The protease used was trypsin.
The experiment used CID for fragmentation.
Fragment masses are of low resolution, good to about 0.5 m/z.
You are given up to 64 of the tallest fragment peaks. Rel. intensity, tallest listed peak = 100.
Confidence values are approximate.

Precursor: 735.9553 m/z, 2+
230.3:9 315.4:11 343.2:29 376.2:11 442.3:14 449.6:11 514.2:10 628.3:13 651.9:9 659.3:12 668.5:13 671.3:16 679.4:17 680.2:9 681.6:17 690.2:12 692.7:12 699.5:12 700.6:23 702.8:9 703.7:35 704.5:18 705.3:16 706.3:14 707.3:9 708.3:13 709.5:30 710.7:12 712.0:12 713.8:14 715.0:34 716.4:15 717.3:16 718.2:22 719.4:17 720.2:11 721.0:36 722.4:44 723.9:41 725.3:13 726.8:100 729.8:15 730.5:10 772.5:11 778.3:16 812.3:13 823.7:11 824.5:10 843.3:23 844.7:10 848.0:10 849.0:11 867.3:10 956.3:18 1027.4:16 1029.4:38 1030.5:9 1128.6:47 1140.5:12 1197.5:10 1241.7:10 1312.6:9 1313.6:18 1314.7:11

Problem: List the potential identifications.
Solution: {"(tmt)-LVGC(cam)ALLALGVR": 0.99}

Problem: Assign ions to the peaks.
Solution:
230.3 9 n/a
315.4 11 n/a
343.2 29 b1
376.2 11 n/a
442.3 14 b2
449.6 11 n/a
514.2 10 n/a
628.3 13 y6
651.9 9 n/a
659.3 12 b4
668.5 13 n/a
671.3 16 n/a
679.4 17 n/a
680.2 9 n/a
681.6 17 n/a
690.2 12 n/a
692.7 12 n/a
699.5 12 n/a
700.6 23 n/a
702.8 9 n/a
703.7 35 n/a
704.5 18 n/a
705.3 16 n/a
706.3 14 n/a
707.3 9 n/a
708.3 13 n/a
709.5 30 n/a
710.7 12 n/a
712.0 12 n/a
713.8 14 n/a
715.0 34 n/a
716.4 15 n/a
717.3 16 n/a
718.2 22 n/a
719.4 17 n/a
720.2 11 n/a
721.0 36 n/a
722.4 44 n/a
723.9 41 n/a
725.3 13 n/a
726.8 100 precursor-H2O 2+
729.8 15 n/a
730.5 10 b5
772.5 11 n/a
778.3 16 n/a
812.3 13 y8
823.7 11 n/a
824.5 10 n/a
843.3 23 b6
844.7 10 n/a
848.0 10 n/a
849.0 11 n/a
867.3 10 n/a
956.3 18 b7
1027.4 16 b8
1029.4 38 y10
1030.5 9 y10 iso1
1128.6 47 y11
1140.5 12 b9
1197.5 10 b10
1241.7 10 n/a
1312.6 9 n/a
1313.6 18 n/a
1314.7 11 n/a

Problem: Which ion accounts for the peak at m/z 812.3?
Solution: The annotation at m/z 812.3 is y8, which stands for the last 8 residues (ALLALGVR), charge 1+.

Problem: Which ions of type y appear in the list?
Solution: y6, y8, y10 and y11.

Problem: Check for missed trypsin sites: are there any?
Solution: Count: 0.

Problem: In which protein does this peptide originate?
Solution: Guided entry of tail-anchored proteins factor CAMLG (Camlg, P49070), residues 191 to 202.